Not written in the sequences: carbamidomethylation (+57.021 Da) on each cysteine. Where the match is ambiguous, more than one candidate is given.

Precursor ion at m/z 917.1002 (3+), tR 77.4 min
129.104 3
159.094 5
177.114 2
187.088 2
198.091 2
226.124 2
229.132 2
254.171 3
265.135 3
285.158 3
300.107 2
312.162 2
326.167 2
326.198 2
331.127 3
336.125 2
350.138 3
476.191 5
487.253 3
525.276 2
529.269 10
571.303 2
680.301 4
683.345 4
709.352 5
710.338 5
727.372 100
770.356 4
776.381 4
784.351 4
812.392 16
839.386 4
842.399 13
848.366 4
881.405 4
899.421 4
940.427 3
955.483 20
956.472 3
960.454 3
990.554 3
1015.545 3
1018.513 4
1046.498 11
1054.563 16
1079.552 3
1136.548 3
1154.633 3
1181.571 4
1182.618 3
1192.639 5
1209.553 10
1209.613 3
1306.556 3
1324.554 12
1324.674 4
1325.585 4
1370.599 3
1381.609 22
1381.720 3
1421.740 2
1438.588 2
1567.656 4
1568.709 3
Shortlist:
#1 RPDLSQDSFYDGWQVLDPTPQER (0.99)
Chemical formula: C121H177N33O41 | Calculated mass: 2748.2780 Da | Precursor error: +0.3 ppm | Measured neutral mass: 2748.279 Da
Annotation:
m/z 159.094: immonium W
m/z 265.135: y4++
m/z 285.158: b5++
m/z 331.127: int(SQD)
m/z 529.269: y4+
m/z 709.352: y6-H2O+
m/z 710.338: y6-NH3+
m/z 727.372: y6+
m/z 784.351: b13++
m/z 812.392: b7+
m/z 842.399: y7+
m/z 848.366: b14++
m/z 881.405: b8-H2O+
m/z 899.421: b8+
m/z 955.483: y8+
m/z 960.454: y16-H2O++
m/z 1046.498: b9+
m/z 1054.563: y9+
m/z 1182.618: y10+
m/z 1209.553: b10+
m/z 1306.556: b11-H2O+
m/z 1324.554: b11+
m/z 1381.609: b12+
m/z 1567.656: b13+

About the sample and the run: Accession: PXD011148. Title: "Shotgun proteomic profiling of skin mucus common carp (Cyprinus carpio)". Origin (species): Cyprinus carpio. Sample conditions: material: skin mucus; treatment: Ichthyophthirius multifiliis exposure by cohabitation; time: 9 days post-exposure; group: exposed 9 days. enzyme=trypsin. The instrument was TripleTOF 5600.